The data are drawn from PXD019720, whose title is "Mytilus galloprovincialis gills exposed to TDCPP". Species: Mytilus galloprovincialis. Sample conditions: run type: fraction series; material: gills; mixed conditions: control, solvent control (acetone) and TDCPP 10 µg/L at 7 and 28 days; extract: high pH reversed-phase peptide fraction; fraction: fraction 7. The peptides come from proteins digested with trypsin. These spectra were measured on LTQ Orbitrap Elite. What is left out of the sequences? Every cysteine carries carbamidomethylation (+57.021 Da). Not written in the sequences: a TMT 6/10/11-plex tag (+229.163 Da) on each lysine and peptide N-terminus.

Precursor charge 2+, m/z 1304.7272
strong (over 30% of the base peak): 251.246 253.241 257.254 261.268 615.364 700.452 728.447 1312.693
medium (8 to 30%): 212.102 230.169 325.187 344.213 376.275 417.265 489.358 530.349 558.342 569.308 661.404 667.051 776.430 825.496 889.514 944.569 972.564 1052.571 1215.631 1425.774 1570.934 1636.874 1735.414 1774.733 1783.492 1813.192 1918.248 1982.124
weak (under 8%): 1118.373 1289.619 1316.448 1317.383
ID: NTLGLPFPNLPYYIDGDIK
How sure: confident
Next best: -
Modifications: only the fixed ones; Error: +1.7 ppm; Intensity explained: 70%; Bonds covered: 15 of 18; Species: Mytilus galloprovincialis
Peak assignments: 212.102 int. PN, 230.169 intact tag, 325.187 int. PNL, 344.213 b1, 376.275 y1, 417.265 a2, 489.358 y2, 530.349 a3, 558.342 b3, 569.308 int. PFPNL, 615.364 b4, 661.404 y4, 700.452 a5, 728.447 b5, 776.430 y5, 825.496 b6, 889.514 y6, 944.569 a7, 972.564 b7, 1052.571 y7, 1215.631 y8, 1312.693 y9, 1425.774 y10, 1636.874 y12